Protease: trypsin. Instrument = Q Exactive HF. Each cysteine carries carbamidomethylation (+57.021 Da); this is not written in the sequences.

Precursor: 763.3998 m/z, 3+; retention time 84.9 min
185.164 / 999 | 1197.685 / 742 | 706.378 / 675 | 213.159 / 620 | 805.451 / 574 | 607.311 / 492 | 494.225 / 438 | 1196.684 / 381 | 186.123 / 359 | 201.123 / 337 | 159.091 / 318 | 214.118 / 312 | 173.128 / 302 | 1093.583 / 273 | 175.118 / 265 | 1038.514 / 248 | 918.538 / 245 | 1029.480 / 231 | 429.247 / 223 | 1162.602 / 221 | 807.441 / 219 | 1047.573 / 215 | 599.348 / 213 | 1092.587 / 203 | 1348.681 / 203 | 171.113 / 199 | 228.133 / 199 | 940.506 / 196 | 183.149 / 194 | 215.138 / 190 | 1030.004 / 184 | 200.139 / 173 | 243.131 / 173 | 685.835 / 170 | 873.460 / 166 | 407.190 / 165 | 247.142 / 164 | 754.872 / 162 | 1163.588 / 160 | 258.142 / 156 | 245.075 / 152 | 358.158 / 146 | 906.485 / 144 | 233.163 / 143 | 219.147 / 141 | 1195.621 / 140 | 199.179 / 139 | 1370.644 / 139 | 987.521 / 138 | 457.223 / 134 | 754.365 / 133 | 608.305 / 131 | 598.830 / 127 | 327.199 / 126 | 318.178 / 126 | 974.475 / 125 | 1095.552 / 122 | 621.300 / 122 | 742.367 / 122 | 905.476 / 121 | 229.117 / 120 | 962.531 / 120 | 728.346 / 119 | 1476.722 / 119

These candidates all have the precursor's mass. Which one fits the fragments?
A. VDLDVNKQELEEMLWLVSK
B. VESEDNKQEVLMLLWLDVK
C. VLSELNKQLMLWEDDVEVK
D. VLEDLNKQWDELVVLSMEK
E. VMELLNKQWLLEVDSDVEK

Option D: VLEDLNKQWDELVVLSMEK.

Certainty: very strong, 99%
Peak annotations: 407.190 -> y3, 494.225 -> y4, 607.311 -> y5, 706.378 -> y6, 805.451 -> y7, 918.538 -> y8, 1047.573 -> y9, 1162.602 -> y10, 1348.681 -> y11, 1476.722 -> y12, 1038.514 -> y17²⁺, 213.159 -> b2, 457.223 -> b4, 940.506 -> b8, 621.300 -> b10²⁺, 1370.644 -> b11, 685.835 -> b11²⁺, 742.367 -> b12²⁺, 258.142 -> y2-H2O, 1030.004 -> y17-NH3²⁺, 185.164 -> a2, 173.128 -> internal-LS-CO, 200.139 -> internal-LN-CO, 201.123 -> internal-LS, 215.138 -> internal-LE-CO, 228.133 -> internal-LN, 229.117 -> internal-DL, 243.131 -> internal-LE, 245.075 -> internal-ED, 358.158 -> internal-LED, 159.091 -> Imm-W